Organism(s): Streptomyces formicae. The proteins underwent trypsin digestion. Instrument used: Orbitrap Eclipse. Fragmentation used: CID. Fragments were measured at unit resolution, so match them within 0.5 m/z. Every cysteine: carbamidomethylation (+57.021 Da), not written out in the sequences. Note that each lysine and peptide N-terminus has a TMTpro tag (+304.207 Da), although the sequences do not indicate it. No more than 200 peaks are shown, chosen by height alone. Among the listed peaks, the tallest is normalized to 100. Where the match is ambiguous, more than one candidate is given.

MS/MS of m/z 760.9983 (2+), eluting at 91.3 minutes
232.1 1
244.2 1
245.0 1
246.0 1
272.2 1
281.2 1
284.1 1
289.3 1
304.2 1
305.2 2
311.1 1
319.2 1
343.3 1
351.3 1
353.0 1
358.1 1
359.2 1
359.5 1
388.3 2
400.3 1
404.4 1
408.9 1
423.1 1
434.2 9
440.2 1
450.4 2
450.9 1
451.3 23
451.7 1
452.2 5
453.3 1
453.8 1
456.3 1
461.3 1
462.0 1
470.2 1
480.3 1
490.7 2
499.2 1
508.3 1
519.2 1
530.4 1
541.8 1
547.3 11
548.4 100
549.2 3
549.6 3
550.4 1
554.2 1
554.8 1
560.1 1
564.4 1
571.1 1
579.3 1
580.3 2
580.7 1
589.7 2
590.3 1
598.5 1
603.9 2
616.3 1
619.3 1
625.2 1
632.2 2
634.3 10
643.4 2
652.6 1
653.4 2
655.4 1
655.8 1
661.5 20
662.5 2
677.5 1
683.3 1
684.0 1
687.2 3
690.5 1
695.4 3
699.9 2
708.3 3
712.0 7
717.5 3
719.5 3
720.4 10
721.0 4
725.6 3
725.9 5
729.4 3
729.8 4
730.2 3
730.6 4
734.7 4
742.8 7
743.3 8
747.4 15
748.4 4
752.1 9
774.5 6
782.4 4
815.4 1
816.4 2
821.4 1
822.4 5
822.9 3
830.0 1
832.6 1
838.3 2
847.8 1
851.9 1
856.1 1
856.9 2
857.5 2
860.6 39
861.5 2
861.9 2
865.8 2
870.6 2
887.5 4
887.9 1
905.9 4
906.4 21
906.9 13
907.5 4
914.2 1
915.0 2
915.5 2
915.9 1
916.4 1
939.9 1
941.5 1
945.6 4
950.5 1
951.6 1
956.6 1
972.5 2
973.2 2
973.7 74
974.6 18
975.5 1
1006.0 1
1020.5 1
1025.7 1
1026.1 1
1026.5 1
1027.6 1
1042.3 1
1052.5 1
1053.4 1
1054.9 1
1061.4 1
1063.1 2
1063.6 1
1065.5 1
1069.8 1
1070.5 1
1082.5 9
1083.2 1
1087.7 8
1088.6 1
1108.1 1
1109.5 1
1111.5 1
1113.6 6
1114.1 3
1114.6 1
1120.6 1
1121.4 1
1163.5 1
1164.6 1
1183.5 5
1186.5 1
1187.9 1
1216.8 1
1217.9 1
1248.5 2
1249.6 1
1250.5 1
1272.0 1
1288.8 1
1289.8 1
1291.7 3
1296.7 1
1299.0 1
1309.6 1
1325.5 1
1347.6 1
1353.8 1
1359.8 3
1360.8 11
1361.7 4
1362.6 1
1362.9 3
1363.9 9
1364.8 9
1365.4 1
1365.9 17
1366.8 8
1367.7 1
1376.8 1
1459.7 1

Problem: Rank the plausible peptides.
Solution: ELSLLLPK - 0.99

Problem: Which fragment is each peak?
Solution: 434.2 b1+, 451.3 y1+, 547.3 b2+, 548.4 y2+, 549.2 y2+ M+1, 634.3 b3+, 643.4 y3-H2O+, 661.5 y3+, 662.5 y3+ M+1, 719.5 a4+, 729.4 b4-H2O+, 747.4 b4+, 748.4 b4+ M+1, 752.1 precursor-H2O++, 774.5 y4+, 860.6 b5+, 861.5 b5+ M+1, 887.5 y5+, 945.6 a6+, 973.7 b6+, 974.6 y6+, 975.5 y6+ M+1, 1087.7 y7+, 1088.6 y7+ M+1

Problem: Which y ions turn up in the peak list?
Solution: y1, y2, y3, y4, y5, y6 and y7.

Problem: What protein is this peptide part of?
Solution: Acetyltransferase, GNAT family (KY5_2285, A0A291Q735), residues 35 to 42.

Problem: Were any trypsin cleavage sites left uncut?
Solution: Missed cleavages: none.